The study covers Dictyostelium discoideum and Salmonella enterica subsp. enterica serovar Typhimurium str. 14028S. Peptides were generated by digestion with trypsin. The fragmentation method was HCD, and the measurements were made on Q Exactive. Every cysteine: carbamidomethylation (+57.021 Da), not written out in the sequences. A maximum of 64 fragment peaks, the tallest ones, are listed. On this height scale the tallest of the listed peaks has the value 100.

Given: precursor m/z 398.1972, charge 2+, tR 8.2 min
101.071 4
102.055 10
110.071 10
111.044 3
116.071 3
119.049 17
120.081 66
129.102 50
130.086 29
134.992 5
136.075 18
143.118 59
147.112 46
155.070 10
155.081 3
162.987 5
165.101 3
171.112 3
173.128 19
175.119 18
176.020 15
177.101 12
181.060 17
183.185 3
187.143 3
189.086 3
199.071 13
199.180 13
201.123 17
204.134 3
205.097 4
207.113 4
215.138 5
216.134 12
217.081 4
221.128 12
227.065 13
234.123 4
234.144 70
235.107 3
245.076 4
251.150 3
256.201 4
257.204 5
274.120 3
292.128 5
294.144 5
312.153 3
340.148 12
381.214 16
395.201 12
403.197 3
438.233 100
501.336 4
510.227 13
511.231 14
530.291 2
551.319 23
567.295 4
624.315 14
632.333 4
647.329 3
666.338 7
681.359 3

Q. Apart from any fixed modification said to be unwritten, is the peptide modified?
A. None to report.

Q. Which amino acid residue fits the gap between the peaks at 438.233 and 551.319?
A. The separation is 113.086, consistent with leucine or isoleucine (L/I) at residue mass 113.084.

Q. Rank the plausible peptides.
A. EDLGFSK
Certainty: 99%
Competing matches: none in contention

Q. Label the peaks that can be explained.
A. a1 = 102.055, immonium F = 120.081, y1-H2O = 129.102, y1-NH3 = 130.086, int. LG-CO = 143.118, y1 = 147.112, int. LG = 171.112, int. GF-CO = 177.101, int. GF = 205.097, int. FS-CO = 207.113, y2-H2O = 216.134, a2 = 217.081, b2-H2O = 227.065, y2 = 234.144, int. FS = 235.107, b2 = 245.076, int. GFS-H2O = 274.120, int. GFS = 292.128, b3-H2O = 340.148, y3 = 381.214, y4 = 438.233, y5 = 551.319, y6 = 666.338

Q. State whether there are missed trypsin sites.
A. Zero missed sites.

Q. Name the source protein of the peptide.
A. RNA cytidine acetyltransferase (nat10, Q55EJ3, Dictyostelium discoideum), residues 61 to 67.

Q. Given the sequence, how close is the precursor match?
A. m/z (calc) = 398.1978; error = -1.5 ppm.